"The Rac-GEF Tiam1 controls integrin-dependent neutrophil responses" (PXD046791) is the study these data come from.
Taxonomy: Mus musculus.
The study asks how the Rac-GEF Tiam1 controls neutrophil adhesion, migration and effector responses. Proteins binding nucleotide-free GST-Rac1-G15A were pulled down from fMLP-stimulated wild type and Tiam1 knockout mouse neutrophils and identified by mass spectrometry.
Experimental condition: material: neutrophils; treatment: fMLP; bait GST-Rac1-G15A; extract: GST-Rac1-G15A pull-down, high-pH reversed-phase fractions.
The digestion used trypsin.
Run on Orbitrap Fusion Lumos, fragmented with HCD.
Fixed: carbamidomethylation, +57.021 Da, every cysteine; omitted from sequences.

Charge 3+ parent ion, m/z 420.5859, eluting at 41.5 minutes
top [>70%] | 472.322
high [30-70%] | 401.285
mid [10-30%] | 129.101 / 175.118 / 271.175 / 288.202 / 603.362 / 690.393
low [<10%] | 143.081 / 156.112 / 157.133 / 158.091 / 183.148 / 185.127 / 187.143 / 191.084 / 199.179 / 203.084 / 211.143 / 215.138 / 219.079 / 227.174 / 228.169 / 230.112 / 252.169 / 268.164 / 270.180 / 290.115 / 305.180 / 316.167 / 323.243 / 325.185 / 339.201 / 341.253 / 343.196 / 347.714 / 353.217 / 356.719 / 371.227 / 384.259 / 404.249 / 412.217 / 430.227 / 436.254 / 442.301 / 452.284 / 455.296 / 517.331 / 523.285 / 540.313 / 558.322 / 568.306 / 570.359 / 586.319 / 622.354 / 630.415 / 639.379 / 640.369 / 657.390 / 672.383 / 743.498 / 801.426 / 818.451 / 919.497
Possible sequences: {"VKLTQSMAIIR": "98%"}
Precursor error: -5.8 ppm | Share of listed intensity explained: 79% | Cleavages seen: 9 of 10 | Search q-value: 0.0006 | Protein match: Glutathione S-transferase class-mu 26 kDa isozyme (P08515) | Position in protein: 63-73 | Protein's organism: Schistosoma japonicum | Peptide ends: one end was not made by the enzyme | Order not shown by the fragments: V1-K2
Fragment ions: 472.322 is y4, 401.285 is y3, 288.202 is y2, 603.362 is y5, 690.393 is y6, 175.118 is y1, 271.175 is y2-NH3, 657.390 is b6, 228.169 is b2, 157.133 is AI-CO internal, 199.179 is II-CO internal, 639.379 is b6-H2O, 185.127 is AI internal, 919.497 is y8, 227.174 is II internal, 341.253 is b3, 290.115 is SMA internal, 211.143 is b2-NH3, 230.112 is TQ internal, 455.296 is y4-NH3, 818.451 is y7, 191.084 is SM-CO internal, 158.091 is y1-NH3, 215.138 is LT internal, 384.259 is y3-NH3, 325.185 is LTQ-H2O internal, 801.426 is y7-NH3, 640.369 is b6-NH3, 430.227 is LTQS internal, 187.143 is LT-CO internal, 672.383 is y6-H2O, 343.196 is LTQ internal, 323.243 is b3-H2O, 316.167 is MAI internal, 570.359 is b5, 203.084 is MA internal, 442.301 is b4, 219.079 is SM internal